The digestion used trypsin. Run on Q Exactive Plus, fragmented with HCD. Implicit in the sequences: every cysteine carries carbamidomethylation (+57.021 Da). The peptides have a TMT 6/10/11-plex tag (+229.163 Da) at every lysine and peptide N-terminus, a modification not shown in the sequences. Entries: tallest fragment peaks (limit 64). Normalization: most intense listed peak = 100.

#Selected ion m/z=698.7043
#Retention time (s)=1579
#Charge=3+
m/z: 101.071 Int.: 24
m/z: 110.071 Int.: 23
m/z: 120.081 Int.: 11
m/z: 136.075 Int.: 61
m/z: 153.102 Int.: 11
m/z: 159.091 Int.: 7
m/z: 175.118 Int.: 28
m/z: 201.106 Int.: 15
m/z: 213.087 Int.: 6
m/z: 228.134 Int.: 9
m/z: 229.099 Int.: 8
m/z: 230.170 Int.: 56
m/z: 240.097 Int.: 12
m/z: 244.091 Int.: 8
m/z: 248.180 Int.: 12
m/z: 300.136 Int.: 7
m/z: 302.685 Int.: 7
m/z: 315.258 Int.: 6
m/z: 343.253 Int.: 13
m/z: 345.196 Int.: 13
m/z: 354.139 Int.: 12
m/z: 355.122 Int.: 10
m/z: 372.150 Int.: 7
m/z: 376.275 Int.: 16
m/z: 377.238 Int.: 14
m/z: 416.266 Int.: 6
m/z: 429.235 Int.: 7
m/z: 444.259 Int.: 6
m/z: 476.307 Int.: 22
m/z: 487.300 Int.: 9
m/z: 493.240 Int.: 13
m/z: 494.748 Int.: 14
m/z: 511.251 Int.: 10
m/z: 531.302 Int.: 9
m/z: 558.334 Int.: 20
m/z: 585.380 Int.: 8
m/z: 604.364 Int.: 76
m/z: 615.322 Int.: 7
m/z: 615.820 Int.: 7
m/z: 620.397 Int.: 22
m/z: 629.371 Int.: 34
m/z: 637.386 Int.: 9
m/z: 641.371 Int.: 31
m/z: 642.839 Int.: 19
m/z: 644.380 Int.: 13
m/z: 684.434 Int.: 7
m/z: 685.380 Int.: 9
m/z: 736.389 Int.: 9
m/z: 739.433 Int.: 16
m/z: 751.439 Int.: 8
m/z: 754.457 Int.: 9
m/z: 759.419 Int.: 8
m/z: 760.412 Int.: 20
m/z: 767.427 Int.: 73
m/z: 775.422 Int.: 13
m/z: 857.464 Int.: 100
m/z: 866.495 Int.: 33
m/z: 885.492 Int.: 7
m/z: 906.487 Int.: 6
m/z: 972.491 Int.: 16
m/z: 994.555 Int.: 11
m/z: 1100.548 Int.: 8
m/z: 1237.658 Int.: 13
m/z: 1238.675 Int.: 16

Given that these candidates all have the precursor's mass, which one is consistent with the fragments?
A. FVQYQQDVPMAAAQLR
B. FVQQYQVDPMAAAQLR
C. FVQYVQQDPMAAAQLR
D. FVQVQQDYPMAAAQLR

C, that is, FVQYVQQDPMAAAQLR.

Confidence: 99%
Identified fragments: [(175.118, "y1"), (487.300, "y4"), (558.334, "y5"), (629.371, "y6"), (760.412, "y7"), (857.464, "y8"), (429.235, "y8++"), (972.491, "y9"), (1100.548, "y10"), (377.238, "b1"), (476.307, "b2"), (604.364, "b3"), (767.427, "b4"), (866.495, "b5"), (994.555, "b6"), (739.433, "a4"), (201.106, "PM-CO internal"), (213.087, "DP internal"), (228.134, "VQ internal"), (229.099, "PM internal"), (244.091, "QD internal"), (300.136, "PMA internal"), (372.150, "QQD internal"), (101.071, "Q immonium"), (120.081, "F immonium"), (136.075, "Y immonium"), (230.170, "intact tag")]